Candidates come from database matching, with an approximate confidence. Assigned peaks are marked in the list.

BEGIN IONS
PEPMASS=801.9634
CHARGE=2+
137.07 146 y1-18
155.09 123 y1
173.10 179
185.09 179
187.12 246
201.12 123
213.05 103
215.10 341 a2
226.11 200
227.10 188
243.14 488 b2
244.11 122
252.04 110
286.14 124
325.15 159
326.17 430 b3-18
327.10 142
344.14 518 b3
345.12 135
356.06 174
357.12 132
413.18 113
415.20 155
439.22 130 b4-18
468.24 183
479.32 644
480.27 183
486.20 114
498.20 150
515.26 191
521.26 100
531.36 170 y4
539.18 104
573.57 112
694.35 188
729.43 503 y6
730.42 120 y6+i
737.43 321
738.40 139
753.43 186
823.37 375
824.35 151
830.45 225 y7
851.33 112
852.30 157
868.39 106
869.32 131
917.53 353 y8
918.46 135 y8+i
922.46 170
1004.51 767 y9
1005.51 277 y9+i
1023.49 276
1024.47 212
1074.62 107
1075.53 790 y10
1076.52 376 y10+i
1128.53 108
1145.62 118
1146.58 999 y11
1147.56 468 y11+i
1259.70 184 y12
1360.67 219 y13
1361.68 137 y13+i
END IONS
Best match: IETIAASSTPTPIR(+10)K(+8)
Conf.: confident
Formula: C57[13C]12H121N13[15N]6O23; Theoretical neutral mass: 1601.9107 Da; Intensity explained: 52%; Bond coverage: 10 of 14; Residues whose order the peaks leave open: I1-E2, P10-T11, P12-R14

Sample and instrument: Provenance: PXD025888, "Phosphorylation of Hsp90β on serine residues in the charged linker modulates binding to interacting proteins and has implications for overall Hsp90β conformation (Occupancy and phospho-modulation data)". The specimen is from Homo sapiens. The instrument in this experiment was Orbitrap Fusion. Low-resolution MS/MS; allow 0.5 m/z on fragment masses.